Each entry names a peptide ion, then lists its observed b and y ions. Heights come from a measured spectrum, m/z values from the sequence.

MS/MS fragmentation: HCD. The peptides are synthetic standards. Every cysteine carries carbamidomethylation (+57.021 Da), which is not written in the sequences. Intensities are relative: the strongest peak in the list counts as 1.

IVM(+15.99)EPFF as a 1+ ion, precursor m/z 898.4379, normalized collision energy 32
213.1598	0.250 [b2]
313.1547	0.540 [y2]
360.1952	0.800 [b3]
410.2074	1.000 [y3]
489.2378	0.160 [b4]
539.2500	0.100 [y4]
686.2854	0.050 [y5]

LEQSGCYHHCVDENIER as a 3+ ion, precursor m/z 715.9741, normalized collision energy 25
175.1190	0.053 [y1]
243.1339	0.500 [b2]
371.1925	0.132 [b3]
458.2245	0.053 [b4]
531.2885	0.026 [y4]
586.2617	0.079 [y9^2+]
636.7479	0.026 [b10^2+]
654.7911	0.079 [y10^2+]
660.3311	0.079 [y5]
686.2820	0.026 [b11^2+]
736.3228	0.079 [y11^2+]
743.7955	0.026 [b12^2+]
775.3581	0.079 [y6]
816.3381	0.079 [y12^2+]
844.8488	0.395 [y13^2+]
874.4265	0.053 [y7]
888.3649	1.000 [y14^2+]
952.3942	0.790 [y15^2+]
1016.9155	0.237 [y16^2+]
1034.4572	0.079 [y8]
1171.5160	0.053 [y9]

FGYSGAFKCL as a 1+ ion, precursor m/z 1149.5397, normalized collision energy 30
292.1326	0.910 [y2]
368.1605	0.130 [b3]
420.2275	1.000 [y3]
512.2140	0.140 [b5]
567.2960	0.650 [y4]
583.2511	0.650 [b6]
638.3331	0.130 [y5]
695.3545	0.270 [y6]
730.3195	0.460 [b7]
782.3865	0.300 [y7]
858.4145	0.300 [b8]
945.4499	0.110 [y8]
1018.4451	0.530 [b9]

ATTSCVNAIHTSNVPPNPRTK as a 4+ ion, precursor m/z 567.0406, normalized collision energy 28
147.1128	0.051 [y1]
173.0921	0.203 [b2]
356.7086	0.068 [y6^2+]
405.2350	1.000 [y7^2+]
449.9091	0.017 [y12^3+]
501.3144	0.102 [y4]
511.2828	0.017 [y14^3+]
549.2971	0.136 [y15^3+]
555.3067	0.017 [y10^2+]
582.3199	0.068 [y16^3+]
605.8306	0.034 [y11^2+]
635.6635	0.136 [y17^3+]
664.6742	0.203 [y18^3+]
674.3600	0.119 [y12^2+]
679.3119	0.034 [b13^2+]
698.3568	0.169 [y19^3+]
712.4100	0.458 [y6]
728.8461	0.034 [b14^2+]
730.9020	0.068 [y13^2+]
766.4206	0.034 [y14^2+]
809.4628	0.475 [y7]
823.4421	0.237 [y15^2+]
872.9763	0.119 [y16^2+]
952.9916	0.085 [y17^2+]
996.5076	0.034 [y18^2+]
1347.7128	0.017 [y12]

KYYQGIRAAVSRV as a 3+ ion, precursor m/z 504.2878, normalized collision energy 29
292.1656	0.038 [b2]
464.7880	0.076 [y9^2+]
528.8173	0.094 [y10^2+]
610.3489	0.660 [y11^2+]
691.8806	1.000 [y12^2+]
697.3886	0.019 [b12^2+]

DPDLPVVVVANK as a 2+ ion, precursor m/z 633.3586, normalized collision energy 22
213.0870	0.060 [b2]
261.1557	0.020 [y2]
328.1139	0.500 [b3]
332.1928	0.040 [y3]
413.2633	0.080 [y8^2+]
431.2613	0.050 [y4]
441.1980	0.540 [b4]
469.8053	0.020 [y9^2+]
530.3297	0.040 [y5]
538.2507	0.020 [b5]
575.8452	0.050 [y11^2+]
629.3981	0.040 [y6]
637.3192	0.020 [b6]
728.4665	0.030 [y7]
736.3876	0.020 [b7]
825.5193	1.000 [y8]
835.4560	0.030 [b8]
934.5244	0.020 [b9]
938.6033	0.040 [y9]
1053.6302	0.040 [y10]

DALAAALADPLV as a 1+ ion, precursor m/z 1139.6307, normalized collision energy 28
231.1703	0.010 [y2]
300.1554	0.130 [b3]
328.2231	0.240 [y3]
371.1925	0.260 [b4]
442.2296	0.510 [b5]
443.2500	0.070 [y4]
513.2667	1.000 [b6]
514.2871	0.010 [y5]
626.3508	0.510 [b7]
627.3712	0.040 [y6]
697.3879	0.220 [b8]
698.4083	0.030 [y7]
769.4454	0.010 [y8]
812.4149	0.080 [b9]
909.4677	0.020 [b10]

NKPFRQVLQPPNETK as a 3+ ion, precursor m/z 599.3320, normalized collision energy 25
147.1128	0.020 [y1]
243.1452	0.090 [b2]
248.1605	0.050 [y2]
343.1794	0.050 [y6^2+]
435.7509	0.030 [b7^2+]
492.2929	0.060 [b8^2+]
556.3222	0.140 [b9^2+]
588.2988	0.030 [y5]
685.3515	0.230 [y6]
728.8990	0.020 [y12^2+]
774.9177	0.040 [b13^2+]
777.4254	1.000 [y13^2+]
813.4101	0.030 [y7]
870.4944	0.040 [b7]
926.4942	0.010 [y8]
983.5785	0.010 [b8]
1111.6371	0.030 [b9]